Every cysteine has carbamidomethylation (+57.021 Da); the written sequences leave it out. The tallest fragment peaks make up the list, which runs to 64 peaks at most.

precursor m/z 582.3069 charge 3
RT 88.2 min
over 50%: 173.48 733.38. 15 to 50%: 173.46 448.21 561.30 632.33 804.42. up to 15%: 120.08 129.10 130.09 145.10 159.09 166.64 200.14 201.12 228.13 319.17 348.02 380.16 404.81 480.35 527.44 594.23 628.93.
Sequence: VQGEAITELATALESGR
Chance of being right: 90%
Other possibilities: nothing close
Elemental formula: C73H125N21O28
Error: -0.8 ppm
Intensity explained: 45%
Backbone bonds with an ion: 7 of 16
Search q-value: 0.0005
Neutral mass: 1743.899 Da
Peaks accounted for: y7 = 733.38, y5 = 561.30, y8 = 804.42, y4 = 448.21, y6 = 632.33, y3 = 319.17, b2 = 228.13, a2 = 200.14

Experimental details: Sample species: Labeo rohita. Sample conditions: material: intestine tissue; treatment: vehicle (PBS injection); time: 48 hours post infection. Proteins were digested with trypsin. Acquisition details: instrument Orbitrap Fusion, fragmentation HCD.